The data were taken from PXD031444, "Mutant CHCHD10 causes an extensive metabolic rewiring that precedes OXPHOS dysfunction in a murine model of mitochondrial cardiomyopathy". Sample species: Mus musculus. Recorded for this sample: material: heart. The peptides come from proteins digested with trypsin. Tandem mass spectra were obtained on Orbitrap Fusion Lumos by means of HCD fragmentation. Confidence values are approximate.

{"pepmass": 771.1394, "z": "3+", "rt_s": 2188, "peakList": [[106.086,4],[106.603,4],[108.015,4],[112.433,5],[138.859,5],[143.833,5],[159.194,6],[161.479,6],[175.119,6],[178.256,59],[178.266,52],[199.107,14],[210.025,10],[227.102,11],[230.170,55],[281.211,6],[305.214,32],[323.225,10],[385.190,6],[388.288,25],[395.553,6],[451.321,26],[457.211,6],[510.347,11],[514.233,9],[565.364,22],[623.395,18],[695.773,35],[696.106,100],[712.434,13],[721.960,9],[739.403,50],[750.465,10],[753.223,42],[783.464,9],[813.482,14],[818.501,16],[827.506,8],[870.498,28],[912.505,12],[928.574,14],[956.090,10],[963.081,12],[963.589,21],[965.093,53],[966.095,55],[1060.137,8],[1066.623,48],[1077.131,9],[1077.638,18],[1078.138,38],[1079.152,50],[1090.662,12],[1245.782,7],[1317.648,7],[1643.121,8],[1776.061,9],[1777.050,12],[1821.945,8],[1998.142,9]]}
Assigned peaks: [(451.321, "y1 +K[TMTpro]"), (565.364, "y2 +N"), (712.434, "y3 +F"), (783.464, "y4 +A"), (870.498, "y5 +S"), (1066.623, "y7 +PV"), (695.773, "y11+++"), (227.102, "b2 +PE"), (813.482, "b5 +PGK[TMTpro]"), (1245.782, "b6 +K[TMTpro]"), (623.395, "b6++"), (199.107, "a2"), (305.214, "whole tag")]
Top candidate: PEPGK[TMTpro]K[TMTpro]PVSAFNK[TMTpro]
How sure: firm, 99%
Lower-ranked matches: none in contention
Theoretical neutral mass: 2310.3881 Da
Error: +3.6 ppm
Species: Mus musculus
Neutral mass: 2310.396 Da